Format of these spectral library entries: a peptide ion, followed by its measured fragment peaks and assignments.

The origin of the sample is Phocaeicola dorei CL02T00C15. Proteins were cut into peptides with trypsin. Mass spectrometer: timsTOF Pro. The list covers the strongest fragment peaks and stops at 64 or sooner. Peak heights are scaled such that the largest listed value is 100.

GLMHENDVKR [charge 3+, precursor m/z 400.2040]
265.081 17%, 267.110 45%, 288.205 19%, 303.210 20% [y2+], 310.106 19%,
343.841 36%, 353.676 18%, 359.690 17%, 361.859 25%, 369.853 22%,
374.204 44%, 381.202 23%, 381.538 24%, 390.194 18%, 391.243 21%,
401.870 32%, 403.224 16%, 414.236 47%, 417.220 19%, 426.188 16%,
428.143 20%, 431.218 18%, 443.229 18%, 444.218 18%, 447.205 21%,
448.673 16%, 449.229 100% [y7++], 450.753 22%, 466.210 22%, 474.228 67%,
476.224 16%, 483.743 22%, 491.752 20%, 492.253 35%, 493.241 23%,
493.754 19%, 496.162 35%, 496.173 37%, 505.745 25% [y8-H2O++], 513.271 20%,
514.754 62% [y8++], 514.997 21%, 516.705 21%, 517.255 24%, 522.783 26%,
538.281 17%, 540.250 16%, 540.749 30%, 549.262 33%, 549.763 48%,
550.257 36%, 570.299 22%, 571.306 52%, 599.224 20%, 631.351 34% [y5+],
645.359 26%, 687.335 18%, 701.331 27%, 741.373 19%, 742.379 45% [y6-H2O+],
743.356 32% [y6-NH3+], 760.398 38% [y6+], 768.413 16%, 797.327 32% [b7+]
Match confidence: near certain

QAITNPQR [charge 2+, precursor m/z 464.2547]
226.116 2%, 268.168 5%, 286.148 3% [y2-NH3+], 295.178 4% [b3-H2O+], 296.162 5% [b3-NH3+],
313.188 4% [b3+], 314.188 2%, 340.170 2%, 366.177 3%, 379.196 6%,
383.201 17% [y3-NH3+], 396.228 3% [b4-H2O+], 397.208 9% [b4-NH3+], 400.230 73% [y3+], 422.722 2%,
433.240 4%, 438.191 2%, 438.715 3%, 446.245 4%, 447.236 3%,
447.736 3%, 448.213 5%, 448.216 5%, 455.250 55% [precursor-H2O++], 470.255 3%,
480.220 3%, 492.249 2%, 493.239 3%, 497.246 9% [y4-NH3+], 498.228 2%,
498.243 3%, 507.258 6%, 510.267 4% [b5-H2O+], 510.293 2%, 511.273 4%,
514.272 45% [y4+], 517.281 2%, 525.242 6%, 552.274 4%, 555.780 7%,
571.294 6%, 584.295 2%, 597.316 3% [y5-H2O+], 598.308 5%, 608.276 4%,
609.267 2%, 615.321 100% [y5+], 617.332 6%, 619.337 2%, 626.285 7%,
675.342 4%, 711.382 2% [y6-NH3+], 712.376 4%, 728.404 69% [y6+], 738.395 4%,
746.372 3%, 755.419 2%, 758.373 2%, 799.442 28% [y7+], 843.430 3%,
901.434 2%, 996.463 2%, 1013.497 7%, 1014.539 2%
Match confidence: near certain